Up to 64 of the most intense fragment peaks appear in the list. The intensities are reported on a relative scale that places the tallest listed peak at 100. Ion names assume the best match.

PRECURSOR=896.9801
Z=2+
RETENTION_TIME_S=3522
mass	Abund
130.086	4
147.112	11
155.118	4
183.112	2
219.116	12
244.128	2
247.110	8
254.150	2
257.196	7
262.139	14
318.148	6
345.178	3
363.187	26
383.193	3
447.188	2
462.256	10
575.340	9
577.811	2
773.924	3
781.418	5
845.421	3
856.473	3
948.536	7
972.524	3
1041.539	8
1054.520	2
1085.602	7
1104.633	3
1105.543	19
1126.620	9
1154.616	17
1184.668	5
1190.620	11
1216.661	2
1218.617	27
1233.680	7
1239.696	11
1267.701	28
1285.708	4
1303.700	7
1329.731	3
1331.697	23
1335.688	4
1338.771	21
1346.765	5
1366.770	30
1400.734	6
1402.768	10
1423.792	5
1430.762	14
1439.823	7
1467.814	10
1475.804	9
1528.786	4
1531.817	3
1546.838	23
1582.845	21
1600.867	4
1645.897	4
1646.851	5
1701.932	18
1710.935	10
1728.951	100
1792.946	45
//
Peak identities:
| m/z | ion |
|---|---|
| 1792.946 | precursor |
| 1366.770 | b12-64 |
| 1267.701 | b11-64 |
| 1218.617 | b10 |
| 363.187 | y3 |
| 1331.697 | b11 |
| 1546.838 | y13 |
| 1582.845 | b14-64 |
| 1105.543 | b9 |
| 1154.616 | b10-64 |
| 262.139 | y2 |
| 1430.762 | b12 |
| 219.116 | a2 |
| 1190.620 | a10 |
| 147.112 | y1 |
| 1467.814 | b13-64 |
| 462.256 | y4 |
| 1402.768 | a12 |
| 1475.804 | y12 |
| 575.340 | y5 |
| 1041.539 | b9-64 |
| 247.110 | b2 |
| 1303.700 | a11 |
| 1233.680 | y10 |
| 948.536 | y8 |
| 318.148 | b3 |
| 1646.851 | b14 |
| 1346.765 | y11 |
| 781.418 | b7-64 |
| 130.086 | y1-17 |
| 1645.897 | y14 |
| 1104.633 | y9 |
| 845.421 | b7 |
| 345.178 | y3-18 |
| 1531.817 | b13 |
| 1329.731 | y11-17 |
| 383.193 | b4-64 |
| 773.924 | y13^2 |
| 447.188 | b4 |
| 183.112 | b2-64 |
| 254.150 | b3-64 |
| 244.128 | y2-18 |
| 1216.661 | y10-17 |
Peptide: M[Oxidation]VAELERPYILVTDK
ID confidence: firm, 99%
Mods: oxidation on M1
Precursor mass error: +0.9 ppm
Intensity explained: 66%
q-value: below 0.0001
Observed mass: 1791.946 Da

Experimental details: The sample was sourced from Staphylococcus aureus. The study asks how Staphylococcus aureus maintains population fitness in stationary phase after growth with excess glucose, proposing that acetate-induced protein damage triggers ClpXP-dependent cell death by degrading antioxidant capacity. Proteomes of a clpP mutant and wild type were compared in stationary phase, with three biological replicates per group. Proteolysis: trypsin. Instrument = Orbitrap Fusion Lumos.